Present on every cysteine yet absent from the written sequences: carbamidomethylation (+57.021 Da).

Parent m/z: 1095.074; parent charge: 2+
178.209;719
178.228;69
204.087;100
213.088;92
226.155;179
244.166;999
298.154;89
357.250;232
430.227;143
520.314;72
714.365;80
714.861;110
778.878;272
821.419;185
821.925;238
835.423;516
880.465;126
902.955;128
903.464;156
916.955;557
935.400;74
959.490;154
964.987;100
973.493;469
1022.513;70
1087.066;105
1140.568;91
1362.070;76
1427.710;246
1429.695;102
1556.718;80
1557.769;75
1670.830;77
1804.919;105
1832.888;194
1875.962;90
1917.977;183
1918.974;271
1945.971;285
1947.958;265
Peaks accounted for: y2-H2O 226.155 | y2 244.166 | b2-NH3 298.154 | y3 357.250 | y4 520.314 | b11²⁺ 714.365 | b11²⁺ M+1 714.861 | b12²⁺ 778.878 | b13²⁺ 835.423 | y14²⁺ 880.465 | b14²⁺ 916.955 | b15-NH3²⁺ 964.987 | b15²⁺ 973.493 | b11 1427.710 | b14 1832.888 | a15 1917.977 | a15 M+1 1918.974 | b15 1945.971
Proposed peptide: WKDSLEFRHIDELYLPK, probability 90%
PTMs: none
Molecular formula: C103H153N25O28
Monoisotopic mass: 2188.1317 Da
Intensity explained: 61%
Bonds covered: 6 of 16
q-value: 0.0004
Observed mass: 2188.133 Da

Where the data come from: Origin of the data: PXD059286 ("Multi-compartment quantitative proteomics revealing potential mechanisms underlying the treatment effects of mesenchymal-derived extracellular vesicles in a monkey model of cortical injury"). Source species: Macaca mulatta. Sample conditions: material: depleted plasma; health: cortical injury of primary motor cortex; time: 14 days after injury (before second infusion). The enzyme used for digestion was trypsin. Precursors were fragmented using HCD; instrument: Orbitrap Fusion Lumos.